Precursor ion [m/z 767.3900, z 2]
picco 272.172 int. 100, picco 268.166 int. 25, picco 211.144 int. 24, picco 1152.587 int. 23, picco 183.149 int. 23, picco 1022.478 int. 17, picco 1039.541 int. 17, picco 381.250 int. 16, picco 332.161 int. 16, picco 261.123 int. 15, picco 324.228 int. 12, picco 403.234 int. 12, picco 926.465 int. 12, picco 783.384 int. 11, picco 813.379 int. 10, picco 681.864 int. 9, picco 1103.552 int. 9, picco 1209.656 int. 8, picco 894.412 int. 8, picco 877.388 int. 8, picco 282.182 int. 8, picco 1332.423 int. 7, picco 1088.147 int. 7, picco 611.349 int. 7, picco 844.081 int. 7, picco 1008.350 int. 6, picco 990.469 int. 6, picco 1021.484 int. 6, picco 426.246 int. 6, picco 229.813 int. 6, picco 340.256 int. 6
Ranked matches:
#1 YPAVLITAGM[+15.9949]NDPR: 0.90
Intensity explained: 48%
Backbone bonds with an ion: 6 of 13
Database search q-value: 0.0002
Species: Chlorobaculum tepidum
Measured neutral mass: 1532.765 Da
Stretches of unproven order: Y1-P2, T7-D12, P13-R14
Fragment ions:
picco 272.172 int. 100 = y2, picco 268.166 int. 25 = PAV internal, picco 211.144 int. 24 = ?, picco 1152.587 int. 23 = ?, picco 183.149 int. 23 = ?, picco 1022.478 int. 17 = ?, picco 1039.541 int. 17 = ?, picco 381.250 int. 16 = PAVL internal, picco 332.161 int. 16 = b3, picco 261.123 int. 15 = b2, picco 324.228 int. 12 = ?, picco 403.234 int. 12 = ?, picco 926.465 int. 12 = y9-64, picco 783.384 int. 11 = ?, picco 813.379 int. 10 = ?, picco 681.864 int. 9 = ?, picco 1103.552 int. 9 = y10, picco 1209.656 int. 8 = y12-64, picco 894.412 int. 8 = ?, picco 877.388 int. 8 = y8, picco 282.182 int. 8 = ?, picco 1332.423 int. 7 = ?, picco 1088.147 int. 7 = ?, picco 611.349 int. 7 = ?, picco 844.081 int. 7 = ?, picco 1008.350 int. 6 = ?, picco 990.469 int. 6 = y9, picco 1021.484 int. 6 = ?, picco 426.246 int. 6 = ?, picco 229.813 int. 6 = ?, picco 340.256 int. 6 = ?

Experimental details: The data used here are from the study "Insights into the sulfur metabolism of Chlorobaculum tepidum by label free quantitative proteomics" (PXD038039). Organism(s): Chlorobaculum tepidum TLS. Experimental condition: material: extracellular sulfur globules; time: 20 hours post incubation. Protease used: trypsin. Fragmentation mode: HCD.